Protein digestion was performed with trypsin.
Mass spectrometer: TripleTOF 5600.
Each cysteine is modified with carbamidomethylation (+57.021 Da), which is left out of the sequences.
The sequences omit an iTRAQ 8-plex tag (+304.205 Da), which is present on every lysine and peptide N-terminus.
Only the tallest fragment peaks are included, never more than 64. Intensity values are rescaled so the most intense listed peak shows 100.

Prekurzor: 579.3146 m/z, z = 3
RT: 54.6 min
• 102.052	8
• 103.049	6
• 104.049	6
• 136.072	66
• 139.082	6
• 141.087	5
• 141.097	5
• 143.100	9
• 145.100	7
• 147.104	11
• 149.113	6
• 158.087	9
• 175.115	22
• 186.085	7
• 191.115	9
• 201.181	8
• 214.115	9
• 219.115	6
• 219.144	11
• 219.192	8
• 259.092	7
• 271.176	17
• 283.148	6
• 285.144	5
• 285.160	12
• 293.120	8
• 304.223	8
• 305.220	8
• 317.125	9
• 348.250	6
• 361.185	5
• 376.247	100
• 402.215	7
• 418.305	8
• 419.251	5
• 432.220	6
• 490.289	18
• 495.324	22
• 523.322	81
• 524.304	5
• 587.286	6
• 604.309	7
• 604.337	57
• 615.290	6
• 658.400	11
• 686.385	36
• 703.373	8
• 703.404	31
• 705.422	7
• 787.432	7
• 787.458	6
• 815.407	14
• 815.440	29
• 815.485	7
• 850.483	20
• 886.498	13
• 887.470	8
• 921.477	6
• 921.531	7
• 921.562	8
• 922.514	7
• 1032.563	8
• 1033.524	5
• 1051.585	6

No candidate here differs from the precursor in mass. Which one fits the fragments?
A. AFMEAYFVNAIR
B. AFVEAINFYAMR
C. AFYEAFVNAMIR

C, i.e. AFYEAFVNAMIR.

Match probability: 99%
Labelled peaks:
175.12	y1
419.25	y3
490.29	y4
604.34	y5
703.40	y6
376.25	b1
523.32	b2
686.39	b3
815.44	b4
1033.52	b6
271.18	y2-NH3
402.22	y3-NH3
587.29	y5-NH3
348.25	a1
495.32	a2
658.40	a3
787.43	a4
219.12	internal AF
285.16	internal VNA